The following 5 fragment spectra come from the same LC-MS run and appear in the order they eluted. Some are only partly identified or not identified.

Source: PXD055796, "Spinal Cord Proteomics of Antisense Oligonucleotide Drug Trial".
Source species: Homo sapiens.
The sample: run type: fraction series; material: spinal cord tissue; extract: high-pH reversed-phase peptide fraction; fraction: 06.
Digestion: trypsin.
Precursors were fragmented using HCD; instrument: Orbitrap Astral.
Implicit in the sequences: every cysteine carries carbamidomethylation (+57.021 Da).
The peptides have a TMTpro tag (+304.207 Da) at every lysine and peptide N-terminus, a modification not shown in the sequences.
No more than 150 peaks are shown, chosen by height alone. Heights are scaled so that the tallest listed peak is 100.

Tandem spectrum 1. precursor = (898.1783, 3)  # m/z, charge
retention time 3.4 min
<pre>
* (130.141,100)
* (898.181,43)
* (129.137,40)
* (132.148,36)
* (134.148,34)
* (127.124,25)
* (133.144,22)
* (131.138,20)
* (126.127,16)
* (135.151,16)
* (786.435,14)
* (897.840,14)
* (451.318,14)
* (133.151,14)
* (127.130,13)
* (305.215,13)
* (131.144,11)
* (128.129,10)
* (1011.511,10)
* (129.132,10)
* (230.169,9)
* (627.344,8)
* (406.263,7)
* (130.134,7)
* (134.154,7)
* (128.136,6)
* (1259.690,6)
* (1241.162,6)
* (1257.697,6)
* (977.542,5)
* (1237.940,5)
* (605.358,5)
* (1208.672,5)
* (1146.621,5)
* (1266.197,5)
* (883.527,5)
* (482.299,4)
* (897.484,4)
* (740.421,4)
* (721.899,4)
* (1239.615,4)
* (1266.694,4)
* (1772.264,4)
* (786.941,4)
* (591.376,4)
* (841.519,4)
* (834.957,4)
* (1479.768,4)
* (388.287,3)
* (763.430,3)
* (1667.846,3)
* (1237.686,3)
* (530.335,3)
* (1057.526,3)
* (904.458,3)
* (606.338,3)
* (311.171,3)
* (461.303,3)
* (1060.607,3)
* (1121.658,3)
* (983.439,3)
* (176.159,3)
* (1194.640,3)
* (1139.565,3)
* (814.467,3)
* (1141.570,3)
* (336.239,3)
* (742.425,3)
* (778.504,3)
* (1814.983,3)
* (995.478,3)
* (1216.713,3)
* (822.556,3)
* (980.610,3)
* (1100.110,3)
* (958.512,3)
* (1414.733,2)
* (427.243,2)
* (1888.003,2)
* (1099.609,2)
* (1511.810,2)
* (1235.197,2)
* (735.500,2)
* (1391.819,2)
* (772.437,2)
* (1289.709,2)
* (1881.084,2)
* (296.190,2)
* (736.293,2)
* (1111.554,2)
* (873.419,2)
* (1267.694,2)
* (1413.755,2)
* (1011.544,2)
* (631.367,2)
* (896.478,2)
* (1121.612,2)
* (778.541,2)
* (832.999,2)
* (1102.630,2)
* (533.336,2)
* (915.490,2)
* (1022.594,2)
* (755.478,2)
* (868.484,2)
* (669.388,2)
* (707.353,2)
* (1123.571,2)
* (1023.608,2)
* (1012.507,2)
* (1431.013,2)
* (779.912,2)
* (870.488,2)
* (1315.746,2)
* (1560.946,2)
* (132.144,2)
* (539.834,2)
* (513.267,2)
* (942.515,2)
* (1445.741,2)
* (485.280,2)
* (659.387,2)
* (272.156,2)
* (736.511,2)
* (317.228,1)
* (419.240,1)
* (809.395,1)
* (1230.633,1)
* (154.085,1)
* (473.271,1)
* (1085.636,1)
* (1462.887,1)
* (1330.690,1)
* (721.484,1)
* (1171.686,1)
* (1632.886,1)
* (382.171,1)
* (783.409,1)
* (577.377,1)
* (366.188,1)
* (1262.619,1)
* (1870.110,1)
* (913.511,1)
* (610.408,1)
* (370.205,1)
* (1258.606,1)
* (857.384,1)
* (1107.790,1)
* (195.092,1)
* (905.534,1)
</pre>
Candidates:
1. TQAYQDQKPGTSGLRK picked at isotope +2 [strong]
2. TQAYQDQ[+0.9840]KPGTSGLRK picked at isotope +1 [very weak]
Modifications: only the fixed ones; Matched intensity: 57%; Protein: Phosphoglucomutase-1 (PGM1, P36871)
Marked peaks, taking the likeliest candidate: 126.127 [reporter], 127.124 [reporter], 127.130 [reporter], 128.129 [reporter], 128.136 [reporter], 129.132 [reporter], 129.137 [reporter], 130.134 [reporter], 130.141 [reporter], 131.138 [reporter], 131.144 [reporter], 132.144 [reporter], 132.148 [reporter], 133.144 [reporter], 133.151 [reporter], 134.148 [reporter], 134.154 [reporter], 135.151 [reporter], 305.215 [tag ion], 406.263 [b1], 451.318 [y1], 605.358 [b3], 786.435 [b8^2], 786.941 [b8^2 M+1], 834.957 [b9^2], 868.484 [a5], 896.478 [b5], 897.484 [b5 M+1], 1011.511 [b6], 1012.507 [b6 M+1], 1139.565 [b7]

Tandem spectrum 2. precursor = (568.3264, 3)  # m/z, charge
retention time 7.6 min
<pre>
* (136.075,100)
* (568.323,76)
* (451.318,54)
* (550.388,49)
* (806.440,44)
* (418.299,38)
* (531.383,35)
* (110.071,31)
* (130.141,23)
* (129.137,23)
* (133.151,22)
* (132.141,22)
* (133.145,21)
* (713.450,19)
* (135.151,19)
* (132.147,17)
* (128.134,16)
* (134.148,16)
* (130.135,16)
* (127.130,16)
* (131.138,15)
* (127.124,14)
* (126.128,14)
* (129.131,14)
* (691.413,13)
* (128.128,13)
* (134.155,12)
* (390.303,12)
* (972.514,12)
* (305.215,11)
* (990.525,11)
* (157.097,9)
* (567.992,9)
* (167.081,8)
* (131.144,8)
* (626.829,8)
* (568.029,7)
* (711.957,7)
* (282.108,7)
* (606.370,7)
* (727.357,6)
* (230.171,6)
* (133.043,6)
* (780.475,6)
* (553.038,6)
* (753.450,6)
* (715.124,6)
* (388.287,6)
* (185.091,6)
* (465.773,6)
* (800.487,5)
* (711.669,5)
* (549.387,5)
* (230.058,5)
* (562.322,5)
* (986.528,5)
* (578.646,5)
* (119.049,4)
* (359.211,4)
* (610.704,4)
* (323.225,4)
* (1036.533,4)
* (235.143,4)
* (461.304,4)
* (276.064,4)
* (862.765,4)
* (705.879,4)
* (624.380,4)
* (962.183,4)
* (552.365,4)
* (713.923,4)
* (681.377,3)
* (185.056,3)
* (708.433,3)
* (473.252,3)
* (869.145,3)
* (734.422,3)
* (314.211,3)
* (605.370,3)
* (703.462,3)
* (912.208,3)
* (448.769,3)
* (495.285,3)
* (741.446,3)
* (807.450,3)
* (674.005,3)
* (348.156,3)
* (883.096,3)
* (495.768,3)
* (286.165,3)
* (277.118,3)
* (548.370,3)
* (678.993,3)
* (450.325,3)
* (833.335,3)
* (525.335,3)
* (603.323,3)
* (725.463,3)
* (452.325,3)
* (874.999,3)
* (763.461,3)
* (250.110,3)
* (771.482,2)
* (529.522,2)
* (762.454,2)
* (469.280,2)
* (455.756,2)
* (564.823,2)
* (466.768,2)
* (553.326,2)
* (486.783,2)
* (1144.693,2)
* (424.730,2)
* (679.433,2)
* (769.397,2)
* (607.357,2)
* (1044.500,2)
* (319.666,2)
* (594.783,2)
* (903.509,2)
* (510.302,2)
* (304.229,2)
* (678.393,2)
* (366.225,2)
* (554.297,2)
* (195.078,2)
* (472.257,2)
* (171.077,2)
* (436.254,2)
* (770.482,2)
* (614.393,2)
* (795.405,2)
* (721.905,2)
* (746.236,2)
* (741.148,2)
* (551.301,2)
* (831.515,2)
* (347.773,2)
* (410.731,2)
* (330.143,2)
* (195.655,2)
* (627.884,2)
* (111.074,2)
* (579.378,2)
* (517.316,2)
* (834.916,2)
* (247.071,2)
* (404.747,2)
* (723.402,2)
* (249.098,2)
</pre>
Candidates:
1. LICDPSYVK [very strong]
Modifications: only the fixed ones; Matched intensity: 62%; Protein: Rab GDP dissociation inhibitor beta (GDI2, P50395); Peptide ends: one end was not made by the enzyme
Marked peaks: 126.128 [reporter], 127.124 [reporter], 127.130 [reporter], 128.128 [reporter], 128.134 [reporter], 129.131 [reporter], 129.137 [reporter], 130.135 [reporter], 130.141 [reporter], 131.138 [reporter], 131.144 [reporter], 132.141 [reporter], 132.147 [reporter], 133.043 [immonium C(cam)], 133.145 [reporter], 133.151 [reporter], 134.148 [reporter], 134.155 [reporter], 135.151 [reporter], 136.075 [immonium Y], 157.097 [int(PS-CO)], 167.081 [int(PS-H2O)], 185.091 [int(PS)], 276.064 [int(CD)], 305.215 [tag ion], 330.143 [int(PSY-H2O)], 348.156 [int(PSY)], 390.303 [a1], 418.299 [b1], 451.318 [y1], 452.325 [y1 M+1], 531.383 [b2], 550.388 [y2], 562.322 [precursor-H2O^3], 691.413 [b3], 713.450 [y3], 800.487 [y4], 806.440 [b4], 807.450 [b4 M+1], 972.514 [b6-H2O], 990.525 [b6]

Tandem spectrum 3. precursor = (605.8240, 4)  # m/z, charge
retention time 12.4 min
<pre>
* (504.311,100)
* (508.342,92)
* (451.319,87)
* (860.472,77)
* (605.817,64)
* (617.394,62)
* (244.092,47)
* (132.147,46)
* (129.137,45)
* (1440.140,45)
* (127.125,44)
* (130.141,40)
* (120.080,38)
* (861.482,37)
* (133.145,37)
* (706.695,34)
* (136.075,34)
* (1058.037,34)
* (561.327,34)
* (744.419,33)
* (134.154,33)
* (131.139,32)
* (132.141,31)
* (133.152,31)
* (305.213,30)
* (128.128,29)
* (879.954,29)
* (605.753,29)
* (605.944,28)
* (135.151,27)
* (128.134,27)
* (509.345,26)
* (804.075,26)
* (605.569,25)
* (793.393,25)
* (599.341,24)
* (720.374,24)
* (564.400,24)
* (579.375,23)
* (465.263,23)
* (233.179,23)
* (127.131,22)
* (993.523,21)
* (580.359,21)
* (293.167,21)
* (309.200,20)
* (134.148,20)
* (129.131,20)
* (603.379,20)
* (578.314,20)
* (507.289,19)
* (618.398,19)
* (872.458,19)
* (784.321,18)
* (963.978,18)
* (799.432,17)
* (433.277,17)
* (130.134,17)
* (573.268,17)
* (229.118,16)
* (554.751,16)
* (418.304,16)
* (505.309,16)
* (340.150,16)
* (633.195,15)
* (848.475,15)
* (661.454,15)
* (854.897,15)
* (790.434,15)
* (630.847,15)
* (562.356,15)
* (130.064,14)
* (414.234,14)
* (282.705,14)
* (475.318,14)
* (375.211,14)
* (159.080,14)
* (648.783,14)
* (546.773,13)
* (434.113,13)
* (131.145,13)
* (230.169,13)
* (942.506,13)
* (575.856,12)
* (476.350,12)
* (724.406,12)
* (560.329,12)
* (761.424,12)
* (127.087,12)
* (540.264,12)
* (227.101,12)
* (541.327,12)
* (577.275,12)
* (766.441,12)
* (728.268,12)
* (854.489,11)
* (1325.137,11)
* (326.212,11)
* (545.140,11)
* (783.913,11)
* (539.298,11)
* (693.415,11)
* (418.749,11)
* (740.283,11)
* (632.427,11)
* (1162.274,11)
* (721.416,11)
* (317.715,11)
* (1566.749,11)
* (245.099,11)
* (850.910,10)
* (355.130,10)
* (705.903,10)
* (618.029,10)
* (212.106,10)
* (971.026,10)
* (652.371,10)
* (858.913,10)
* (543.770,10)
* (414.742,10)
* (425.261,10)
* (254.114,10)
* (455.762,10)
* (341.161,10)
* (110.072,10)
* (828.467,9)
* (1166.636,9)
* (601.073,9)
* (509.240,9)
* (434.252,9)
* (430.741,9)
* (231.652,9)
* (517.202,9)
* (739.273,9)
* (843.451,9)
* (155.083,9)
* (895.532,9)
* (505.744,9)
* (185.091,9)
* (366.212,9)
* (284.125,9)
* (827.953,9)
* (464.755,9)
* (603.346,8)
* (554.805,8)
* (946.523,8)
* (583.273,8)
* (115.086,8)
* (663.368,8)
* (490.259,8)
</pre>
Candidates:
1. QALQDLLSEYM[+15.9949]NNAGK picked at isotope +1 [very strong]
Modifications: oxidation on M11; Matched intensity: 40%; Protein: Catenin alpha-3 (CTNNA3, Q9UI47)
Marked peaks: 127.125 [reporter], 127.131 [reporter], 128.128 [reporter], 128.134 [reporter], 129.131 [reporter], 129.137 [reporter], 130.134 [reporter], 130.141 [reporter], 131.139 [reporter], 131.145 [reporter], 132.141 [reporter], 132.147 [reporter], 133.145 [reporter], 133.152 [reporter], 134.148 [reporter], 134.154 [reporter], 135.151 [reporter], 136.075 [immonium Y], 305.213 [tag ion], 433.277 [b1], 451.319 [y1], 504.311 [b2], 505.309 [b2 M+1], 508.342 [y2], 509.345 [y2 M+1], 562.356 [y3-NH3], 579.375 [y3], 601.073 [precursor-H2O^4], 617.394 [b3], 618.398 [b3 M+1], 693.415 [y4], 790.434 [y5-NH3], 843.451 [b5-NH3], 860.472 [b5], 861.482 [b5 M+1]

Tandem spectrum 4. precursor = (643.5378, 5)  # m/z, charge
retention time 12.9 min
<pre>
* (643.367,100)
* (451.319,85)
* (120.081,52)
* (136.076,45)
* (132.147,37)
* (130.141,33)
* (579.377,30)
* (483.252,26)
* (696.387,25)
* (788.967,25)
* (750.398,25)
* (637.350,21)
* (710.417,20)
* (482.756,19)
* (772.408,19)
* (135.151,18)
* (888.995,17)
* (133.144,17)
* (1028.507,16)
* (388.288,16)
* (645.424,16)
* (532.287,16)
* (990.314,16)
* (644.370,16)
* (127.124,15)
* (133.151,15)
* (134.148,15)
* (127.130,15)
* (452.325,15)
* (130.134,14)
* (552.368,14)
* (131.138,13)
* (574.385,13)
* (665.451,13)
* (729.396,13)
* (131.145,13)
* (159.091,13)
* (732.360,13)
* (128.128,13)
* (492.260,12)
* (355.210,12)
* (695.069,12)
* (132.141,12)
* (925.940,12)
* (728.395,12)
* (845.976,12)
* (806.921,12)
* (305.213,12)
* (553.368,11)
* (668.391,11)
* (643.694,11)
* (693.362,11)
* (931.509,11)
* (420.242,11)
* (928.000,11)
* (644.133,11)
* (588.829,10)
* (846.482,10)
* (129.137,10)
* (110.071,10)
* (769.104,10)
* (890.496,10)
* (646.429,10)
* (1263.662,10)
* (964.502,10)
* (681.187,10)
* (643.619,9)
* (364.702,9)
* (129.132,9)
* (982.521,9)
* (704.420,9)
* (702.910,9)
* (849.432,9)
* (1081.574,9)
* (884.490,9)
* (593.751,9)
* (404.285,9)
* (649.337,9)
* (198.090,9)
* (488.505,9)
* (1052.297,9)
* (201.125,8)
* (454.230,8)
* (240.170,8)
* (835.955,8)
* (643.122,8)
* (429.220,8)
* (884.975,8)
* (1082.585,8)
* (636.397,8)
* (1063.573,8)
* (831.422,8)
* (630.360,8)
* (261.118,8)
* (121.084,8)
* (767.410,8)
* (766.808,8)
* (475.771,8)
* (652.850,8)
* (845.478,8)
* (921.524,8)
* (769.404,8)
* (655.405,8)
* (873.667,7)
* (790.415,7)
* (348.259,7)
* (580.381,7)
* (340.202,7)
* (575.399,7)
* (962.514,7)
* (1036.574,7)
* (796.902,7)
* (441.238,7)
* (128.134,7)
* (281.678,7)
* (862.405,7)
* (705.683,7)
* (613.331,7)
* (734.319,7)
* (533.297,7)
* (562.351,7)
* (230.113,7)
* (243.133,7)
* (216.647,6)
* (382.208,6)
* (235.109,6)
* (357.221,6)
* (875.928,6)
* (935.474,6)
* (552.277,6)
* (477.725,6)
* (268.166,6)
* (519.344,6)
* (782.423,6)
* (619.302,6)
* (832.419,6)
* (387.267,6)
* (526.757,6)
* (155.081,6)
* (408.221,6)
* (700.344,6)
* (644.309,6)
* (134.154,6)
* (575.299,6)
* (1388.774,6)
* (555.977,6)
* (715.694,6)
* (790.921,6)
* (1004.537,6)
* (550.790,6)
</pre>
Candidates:
1. DLYANTVLSGGSTMYP[+15.9949]GIADRMQK picked at isotope +1 [weak]
2. DLYANTVLSGGSTM[+15.9949]YPGIADRMQK picked at isotope +1 [very weak]
Protein: Beta-actin-like protein 2 (ACTBL2, Q562R1)
Marked peaks, taking the likeliest candidate: 127.124 [reporter], 127.130 [reporter], 128.128 [reporter], 128.134 [reporter], 129.132 [reporter], 129.137 [reporter], 130.134 [reporter], 130.141 [reporter], 131.138 [reporter], 131.145 [reporter], 132.141 [reporter], 132.147 [reporter], 133.144 [reporter], 133.151 [reporter], 134.148 [reporter], 134.154 [reporter], 135.151 [reporter], 136.076 [immonium Y], 281.678 [y2-NH3^2], 305.213 [tag ion], 420.242 [b1], 451.319 [y1], 452.325 [y1 M+1], 562.351 [y2-NH3], 579.377 [y2], 580.381 [y2 M+1], 668.391 [a3], 696.387 [b3], 710.417 [y3], 964.502 [b6-H2O], 982.521 [b6], 1063.573 [b7-H2O], 1081.574 [b7], 1082.585 [b7 M+1]

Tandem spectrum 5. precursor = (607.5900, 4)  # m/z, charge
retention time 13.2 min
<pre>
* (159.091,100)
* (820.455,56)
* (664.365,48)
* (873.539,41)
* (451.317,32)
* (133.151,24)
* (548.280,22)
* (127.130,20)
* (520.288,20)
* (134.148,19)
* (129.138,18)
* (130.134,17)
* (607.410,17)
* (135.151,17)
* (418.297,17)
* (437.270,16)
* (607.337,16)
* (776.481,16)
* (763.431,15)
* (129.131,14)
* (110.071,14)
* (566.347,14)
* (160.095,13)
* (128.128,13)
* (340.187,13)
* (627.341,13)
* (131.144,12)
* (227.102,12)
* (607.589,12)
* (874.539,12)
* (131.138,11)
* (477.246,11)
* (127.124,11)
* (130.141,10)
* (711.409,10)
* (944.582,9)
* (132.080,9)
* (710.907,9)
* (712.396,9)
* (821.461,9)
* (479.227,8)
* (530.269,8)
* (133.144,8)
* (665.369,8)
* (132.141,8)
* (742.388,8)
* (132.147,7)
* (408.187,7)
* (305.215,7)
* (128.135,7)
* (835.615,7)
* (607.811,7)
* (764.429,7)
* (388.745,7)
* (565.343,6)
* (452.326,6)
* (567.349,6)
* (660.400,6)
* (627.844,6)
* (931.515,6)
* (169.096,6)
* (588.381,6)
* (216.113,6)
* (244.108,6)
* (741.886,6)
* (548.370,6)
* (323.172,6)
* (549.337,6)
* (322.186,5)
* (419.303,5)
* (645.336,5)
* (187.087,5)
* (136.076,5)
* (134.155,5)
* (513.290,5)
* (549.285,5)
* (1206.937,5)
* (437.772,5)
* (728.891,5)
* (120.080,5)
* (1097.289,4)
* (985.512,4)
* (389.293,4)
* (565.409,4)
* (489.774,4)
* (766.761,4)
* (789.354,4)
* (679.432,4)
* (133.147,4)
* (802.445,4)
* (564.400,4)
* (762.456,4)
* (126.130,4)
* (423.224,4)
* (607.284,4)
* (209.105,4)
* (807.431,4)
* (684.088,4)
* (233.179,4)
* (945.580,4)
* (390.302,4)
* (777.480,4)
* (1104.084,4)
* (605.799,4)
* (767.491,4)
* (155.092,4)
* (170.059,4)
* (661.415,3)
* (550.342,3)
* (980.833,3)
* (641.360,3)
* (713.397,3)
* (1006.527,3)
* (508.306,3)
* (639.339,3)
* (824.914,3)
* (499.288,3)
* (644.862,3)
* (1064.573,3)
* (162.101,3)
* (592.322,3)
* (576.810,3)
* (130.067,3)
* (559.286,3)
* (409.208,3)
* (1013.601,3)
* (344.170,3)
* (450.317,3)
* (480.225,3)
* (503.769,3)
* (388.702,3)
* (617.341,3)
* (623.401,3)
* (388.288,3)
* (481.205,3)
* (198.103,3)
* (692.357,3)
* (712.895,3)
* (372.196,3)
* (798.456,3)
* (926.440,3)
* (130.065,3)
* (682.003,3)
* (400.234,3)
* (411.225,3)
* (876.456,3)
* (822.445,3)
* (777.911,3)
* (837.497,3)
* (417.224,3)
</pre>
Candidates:
1. IMDVGWPELHAPPLDK picked at isotope +1 [very strong]
Modifications: only the fixed ones; Matched intensity: 70%; Protein: Tensin-3 (TNS3, Q68CZ2)
Marked peaks: 110.071 [immonium H], 126.130 [reporter], 127.124 [reporter], 127.130 [reporter], 128.128 [reporter], 128.135 [reporter], 129.131 [reporter], 129.138 [reporter], 130.134 [reporter], 130.141 [reporter], 131.138 [reporter], 131.144 [reporter], 132.141 [reporter], 132.147 [reporter], 133.144 [reporter], 133.147 [reporter], 133.151 [reporter], 134.148 [reporter], 134.155 [reporter], 135.151 [reporter], 159.091 [immonium W], 160.095 [immonium W M+1], 169.096 [int(AP)], 216.113 [int(GW-CO)], 227.102 [int(PE)], 244.108 [int(GW)], 305.215 [tag ion], 322.186 [int(LHA)], 340.187 [int(PEL)], 388.745 [y4^2], 390.302 [a1], 418.297 [b1], 419.303 [b1 M+1], 423.224 [int(PPLD)], 437.270 [y5^2], 437.772 [y5^2 M+1], 451.317 [y1], 477.246 [int(PELH)], 548.280 [int(PELHA)], 549.285 [int(PELHA) M+1], 549.337 [b2], 550.342 [b2 M+1], 566.347 [y2], 567.349 [y2 M+1], 607.337 [precursor^4], 607.589 [precursor^4 M+1], 645.336 [int(PELHAP)], 661.415 [y3-H2O], 664.365 [b3], 665.369 [b3 M+1], 679.432 [y3], 710.907 [y10^2], 711.409 [y10^2 M+1], 741.886 [b10^2], 742.388 [b10^2 M+1], 763.431 [b4], 764.429 [b4 M+1], 776.481 [y4], 777.480 [y4 M+1], 802.445 [b5-H2O], 820.455 [b5], 821.461 [b5 M+1], 873.539 [y5], 874.539 [y5 M+1], 944.582 [y6], 945.580 [y6 M+1], 1006.527 [b6]